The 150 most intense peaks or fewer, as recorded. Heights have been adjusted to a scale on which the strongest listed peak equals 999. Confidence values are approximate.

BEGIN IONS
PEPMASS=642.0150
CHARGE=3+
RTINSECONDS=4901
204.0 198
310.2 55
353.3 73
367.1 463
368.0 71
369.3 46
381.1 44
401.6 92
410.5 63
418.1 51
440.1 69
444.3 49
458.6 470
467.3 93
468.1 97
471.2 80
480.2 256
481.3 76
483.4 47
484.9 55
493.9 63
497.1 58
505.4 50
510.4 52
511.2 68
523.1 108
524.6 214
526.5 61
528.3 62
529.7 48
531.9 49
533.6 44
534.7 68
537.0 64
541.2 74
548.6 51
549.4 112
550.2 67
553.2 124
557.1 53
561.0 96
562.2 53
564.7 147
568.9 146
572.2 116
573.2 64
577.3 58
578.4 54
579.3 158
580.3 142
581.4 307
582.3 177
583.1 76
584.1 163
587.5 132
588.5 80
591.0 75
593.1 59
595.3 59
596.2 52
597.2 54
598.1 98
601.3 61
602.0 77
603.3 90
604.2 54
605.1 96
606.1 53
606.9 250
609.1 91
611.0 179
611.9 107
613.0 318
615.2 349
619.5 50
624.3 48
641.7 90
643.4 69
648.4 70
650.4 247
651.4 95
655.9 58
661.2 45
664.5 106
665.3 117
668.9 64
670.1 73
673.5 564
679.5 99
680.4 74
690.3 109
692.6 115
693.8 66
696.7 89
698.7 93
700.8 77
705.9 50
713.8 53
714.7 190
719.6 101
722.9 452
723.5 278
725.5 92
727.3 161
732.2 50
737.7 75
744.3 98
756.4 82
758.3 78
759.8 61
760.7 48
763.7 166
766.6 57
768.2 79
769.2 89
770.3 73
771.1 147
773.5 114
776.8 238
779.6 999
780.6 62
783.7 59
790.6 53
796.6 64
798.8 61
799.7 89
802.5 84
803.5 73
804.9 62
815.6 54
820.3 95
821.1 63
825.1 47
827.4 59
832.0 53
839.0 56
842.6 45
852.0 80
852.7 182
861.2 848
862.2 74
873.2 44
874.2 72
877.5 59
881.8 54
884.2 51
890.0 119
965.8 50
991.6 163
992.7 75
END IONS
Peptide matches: {"(cam)-DHPAVAATLNNLAVLYGK": "low, 40%", "DH(cam)PAVAATLNNLAVLYGK": "very low, 20%"}
What each peak is for the first candidate: 204.0 is y2; 310.2 is b2; 367.1 is y3; 368.0 is y3 isotope; 467.3 is b9++; 480.2 is y4; 481.3 is y4 isotope; 553.2 is y10++; 577.3 is b5; 579.3 is y5; 581.4 is b11++; 603.3 is y11++; 650.4 is y6; 651.4 is y6 isotope; 673.5 is b13++; 722.9 is b14++; 779.6 is b15++; 820.3 is b8; 861.2 is b16++; 877.5 is y8; 991.6 is y9; 992.7 is y9 isotope

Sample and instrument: The sample under study is from Homo sapiens. The sample: strain: 38HK (HPV38 E6/E7-transformed keratinocytes); material: nuclear protein extract; extract: tandem affinity purification (IgG then calmodulin). The protein sample was treated with trypsin for digestion. For these measurements the instrument was LTQ Orbitrap Elite and fragmentation was done by CID. The fragment scans are low resolution (about ±0.5 m/z).